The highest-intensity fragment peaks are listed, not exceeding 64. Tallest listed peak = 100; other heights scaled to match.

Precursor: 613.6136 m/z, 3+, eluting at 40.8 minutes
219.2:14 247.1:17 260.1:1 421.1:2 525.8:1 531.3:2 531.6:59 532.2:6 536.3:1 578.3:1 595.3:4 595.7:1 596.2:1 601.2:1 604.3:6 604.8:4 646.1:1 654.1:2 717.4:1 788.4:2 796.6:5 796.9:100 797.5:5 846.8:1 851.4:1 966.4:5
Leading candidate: FVPNEKYDEANPQC[Carbamidomethyl]K
P(correct): 90%
Modifications: carbamidomethylation on C14
Chemical formula: C80H119N21O27S
Monoisotopic mass: 1837.8305 Da
Precursor error: -6.3 ppm
Explained intensity: 80%
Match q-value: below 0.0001
Taxon: Prymnesium parvum
Observed mass: 1837.819 Da
Stretches of unproven order: F1-V2, P3-E9, A10-N11, P12-K15
Ion assignments: y4 = 532.2; y6 = 717.4; y13(2+) = 796.9; y13(3+) = 531.6; b2 = 247.1; a2 = 219.2

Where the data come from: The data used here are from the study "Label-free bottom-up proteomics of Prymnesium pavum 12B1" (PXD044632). Source species: Prymnesium parvum. The sample: strain: 12B1; material: lyophilized cell pellet; extract: tryptic peptides (urea/SDS lysate). Proteins were proteolysed with trypsin. Fragment spectra were generated by CID and measured on Orbitrap Fusion. The fragment scans are low resolution (about ±0.5 m/z).